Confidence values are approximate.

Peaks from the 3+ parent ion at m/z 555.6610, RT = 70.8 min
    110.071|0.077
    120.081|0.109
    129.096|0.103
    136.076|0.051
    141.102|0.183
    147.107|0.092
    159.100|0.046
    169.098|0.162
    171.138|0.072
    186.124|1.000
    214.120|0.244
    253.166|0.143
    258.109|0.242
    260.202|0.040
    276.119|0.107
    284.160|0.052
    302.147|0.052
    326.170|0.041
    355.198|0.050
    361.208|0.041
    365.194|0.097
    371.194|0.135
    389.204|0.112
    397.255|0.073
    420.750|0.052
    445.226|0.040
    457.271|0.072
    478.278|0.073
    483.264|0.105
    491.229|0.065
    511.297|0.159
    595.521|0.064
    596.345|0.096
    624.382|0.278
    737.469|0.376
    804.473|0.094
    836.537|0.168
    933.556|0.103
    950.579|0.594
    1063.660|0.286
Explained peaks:
* 397.255 = y3
* 511.297 = y4
* 624.382 = y5
* 737.469 = y6
* 836.537 = y7
* 950.579 = y8
* 1063.660 = y9
* 214.120 = b2
* 933.556 = y8-NH3
* 186.124 = a2
* 258.109 = internal SST-H2O
* 276.119 = internal SST
* 365.194 = internal LNH
* 389.204 = internal SSTL
* 478.278 = internal LLNH
* 110.071 = imm H
Match: NVSSTLINVLLNHIK - almost certain
Elemental formula: C74H129N21O22; Calculated mass: 1663.9621 Da; Bond coverage: 8 of 14; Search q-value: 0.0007; Observed mass: 1663.961 Da

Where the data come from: Protease for the digest: trypsin.